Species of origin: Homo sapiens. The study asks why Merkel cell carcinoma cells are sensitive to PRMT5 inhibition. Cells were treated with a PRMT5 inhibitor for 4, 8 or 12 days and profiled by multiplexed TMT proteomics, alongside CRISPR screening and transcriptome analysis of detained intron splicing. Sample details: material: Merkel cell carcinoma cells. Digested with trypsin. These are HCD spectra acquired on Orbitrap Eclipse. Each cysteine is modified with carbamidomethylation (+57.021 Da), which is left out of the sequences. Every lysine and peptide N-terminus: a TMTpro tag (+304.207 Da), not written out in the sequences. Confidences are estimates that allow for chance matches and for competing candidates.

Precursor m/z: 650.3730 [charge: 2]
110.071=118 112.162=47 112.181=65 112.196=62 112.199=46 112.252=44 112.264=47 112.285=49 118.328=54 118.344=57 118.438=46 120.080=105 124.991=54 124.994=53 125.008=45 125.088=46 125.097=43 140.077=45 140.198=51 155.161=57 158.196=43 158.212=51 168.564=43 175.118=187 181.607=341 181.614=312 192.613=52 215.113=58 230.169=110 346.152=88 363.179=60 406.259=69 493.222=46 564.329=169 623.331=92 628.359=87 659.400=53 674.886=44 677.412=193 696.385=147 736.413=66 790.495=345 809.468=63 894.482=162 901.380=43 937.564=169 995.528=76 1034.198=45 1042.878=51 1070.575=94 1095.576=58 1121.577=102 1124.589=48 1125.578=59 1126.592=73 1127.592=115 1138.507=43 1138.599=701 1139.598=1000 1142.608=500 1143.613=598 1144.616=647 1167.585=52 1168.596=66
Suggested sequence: TGTILFMGR [99%]
PTMs: only the fixed ones | Formula: C52[13C]7H99N13[15N]2O15S | Precursor mass error: -2.1 ppm | Bond coverage: 6 of 8 | Species: Homo sapiens | Neutral mass: 1298.731 Da | Order not shown by the fragments: G2-T3, M7-G8
Identified fragments:
110.071=118(?) 112.162=47(?) 112.181=65(?) 112.196=62(?) 112.199=46(?) 112.252=44(?) 112.264=47(?) 112.285=49(?) 118.328=54(?) 118.344=57(?) 118.438=46(?) 120.080=105(Imm-F) 124.991=54(?) 124.994=53(?) 125.008=45(?) 125.088=46(?) 125.097=43(?) 140.077=45(?) 140.198=51(?) 155.161=57(?) 158.196=43(?) 158.212=51(?) 168.564=43(?) 175.118=187(y1) 181.607=341(?) 181.614=312(?) 192.613=52(?) 215.113=58(y2-NH3) 230.169=110(?) 346.152=88(y3-NH3) 363.179=60(y3) 406.259=69(b1) 493.222=46(y4-NH3) 564.329=169(b3) 623.331=92(y5) 628.359=87(?) 659.400=53(b4-H2O) 674.886=44(?) 677.412=193(b4) 696.385=147(?) 736.413=66(y6) 790.495=345(b5) 809.468=63(?) 894.482=162(y8) 901.380=43(?) 937.564=169(b6) 995.528=76(?) 1034.198=45(?) 1042.878=51(?) 1070.575=94(?) 1095.576=58(?) 1121.577=102(?) 1124.589=48(?) 1125.578=59(?) 1126.592=73(?) 1127.592=115(?) 1138.507=43(?) 1138.599=701(?) 1139.598=1000(?) 1142.608=500(?) 1143.613=598(?) 1144.616=647(?) 1167.585=52(?) 1168.596=66(?)